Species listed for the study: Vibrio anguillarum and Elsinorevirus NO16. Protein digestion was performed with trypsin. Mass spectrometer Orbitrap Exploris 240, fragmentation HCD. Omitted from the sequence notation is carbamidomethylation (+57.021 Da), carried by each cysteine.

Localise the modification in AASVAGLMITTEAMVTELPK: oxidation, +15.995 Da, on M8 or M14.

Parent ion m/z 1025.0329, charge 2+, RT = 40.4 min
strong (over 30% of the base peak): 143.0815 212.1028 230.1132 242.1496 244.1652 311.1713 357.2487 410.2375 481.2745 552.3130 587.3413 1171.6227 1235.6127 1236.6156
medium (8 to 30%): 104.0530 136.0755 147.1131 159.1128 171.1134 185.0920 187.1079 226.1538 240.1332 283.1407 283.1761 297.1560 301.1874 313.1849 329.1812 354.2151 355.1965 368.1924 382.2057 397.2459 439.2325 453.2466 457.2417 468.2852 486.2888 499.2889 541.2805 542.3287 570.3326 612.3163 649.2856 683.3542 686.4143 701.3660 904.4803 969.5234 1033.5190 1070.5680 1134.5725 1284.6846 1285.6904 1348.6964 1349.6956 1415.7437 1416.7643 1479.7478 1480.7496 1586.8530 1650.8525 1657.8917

The modification resides on M14; written in full, AASVAGLMITTEAM(ox)VTELPK. The evidence from y10 at 1134.5725, y11 at 1235.6127 and y12 at 1348.6964 fits M14 and not M8.

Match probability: 99%
Peak annotations: y2 244.1652, b4-H2O 311.1713, b3-H2O 212.1028, b3 230.1132, y11 iso1 1236.6156, y11 1235.6127, y5 587.3413, y3 357.2487, y11-CH4SO 1171.6227, b2 143.0815, internal AGL 242.1496, b7-H2O 552.3130, b4 329.1812, y12 iso1 1349.6956, y13 iso1 1480.7496, y12 1348.6964, y13-CH4SO 1415.7437, b7 570.3326, y13 1479.7478, b5-H2O 382.2057, b6-H2O 439.2325, y10 1134.5725, y10-CH4SO 1070.5680, b8-H2O 683.3542, immonium M 104.0530, a4 301.1874, y4 486.2888, internal SV-CO 159.1128, y9 1033.5190, y8 904.4803, b8 701.3660, internal VA 171.1134, y1 147.1131, y6 686.4143, a7 542.3287, y9-CH4SO 969.5234, internal SV 187.1079, b6 457.2417, y2-H2O 226.1538, y4-H2O 468.2852